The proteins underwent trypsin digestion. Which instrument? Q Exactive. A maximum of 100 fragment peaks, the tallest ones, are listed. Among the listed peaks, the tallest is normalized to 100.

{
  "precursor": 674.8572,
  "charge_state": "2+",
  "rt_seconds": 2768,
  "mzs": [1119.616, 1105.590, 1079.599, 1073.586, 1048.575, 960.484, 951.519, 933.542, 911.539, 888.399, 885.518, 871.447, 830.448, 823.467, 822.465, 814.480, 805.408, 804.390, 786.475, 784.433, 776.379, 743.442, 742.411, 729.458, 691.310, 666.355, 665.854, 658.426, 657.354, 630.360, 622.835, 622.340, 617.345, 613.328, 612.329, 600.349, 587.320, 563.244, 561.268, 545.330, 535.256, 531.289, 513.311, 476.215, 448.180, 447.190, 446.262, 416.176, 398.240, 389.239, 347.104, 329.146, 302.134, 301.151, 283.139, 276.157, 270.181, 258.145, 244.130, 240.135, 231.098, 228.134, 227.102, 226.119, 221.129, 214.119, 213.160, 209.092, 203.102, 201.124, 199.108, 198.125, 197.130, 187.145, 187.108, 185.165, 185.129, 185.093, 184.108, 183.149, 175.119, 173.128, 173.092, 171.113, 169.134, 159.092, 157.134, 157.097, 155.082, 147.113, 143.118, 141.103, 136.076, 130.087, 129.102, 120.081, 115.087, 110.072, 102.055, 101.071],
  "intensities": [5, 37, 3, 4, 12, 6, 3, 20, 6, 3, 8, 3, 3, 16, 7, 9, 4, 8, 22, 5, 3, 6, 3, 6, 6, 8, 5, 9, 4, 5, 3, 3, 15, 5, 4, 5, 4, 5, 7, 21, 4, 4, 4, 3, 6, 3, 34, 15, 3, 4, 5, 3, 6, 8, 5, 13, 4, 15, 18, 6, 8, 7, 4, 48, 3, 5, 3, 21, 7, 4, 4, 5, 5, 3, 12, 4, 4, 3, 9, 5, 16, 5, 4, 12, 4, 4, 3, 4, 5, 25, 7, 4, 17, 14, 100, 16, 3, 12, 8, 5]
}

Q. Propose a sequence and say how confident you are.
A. {"DKGDFGAIVGLEK": "99%"}

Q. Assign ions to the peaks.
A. y1-H2O 129.102; b2-H2O 226.119; y11 1105.590; y4 446.262; y1 147.113; y8 786.475; y5 545.330; y9 933.542; b2 244.130; immonium F 120.081; b4 416.176; y12²⁺ 617.345; y2-H2O 258.145; y1-NH3 130.087; y2 276.157; y10 1048.575; internal GL 171.113; y6 658.426; precursor-NH3²⁺ 666.355; b3 301.151; immonium E 102.055; b8 804.390; internal GL-CO 143.118; b10 960.484; y7 729.458; b7 691.310; precursor-H2O²⁺ 665.854; b5 563.244; b3-H2O 283.139; b2-NH3 227.102; y3 389.239; internal IVG 270.181; internal VG 157.097; internal IV-CO 185.165; internal AI 185.129; internal AI-CO 157.134; internal IV 213.160

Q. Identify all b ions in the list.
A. b2, b3, b4, b5, b7, b8 and b10.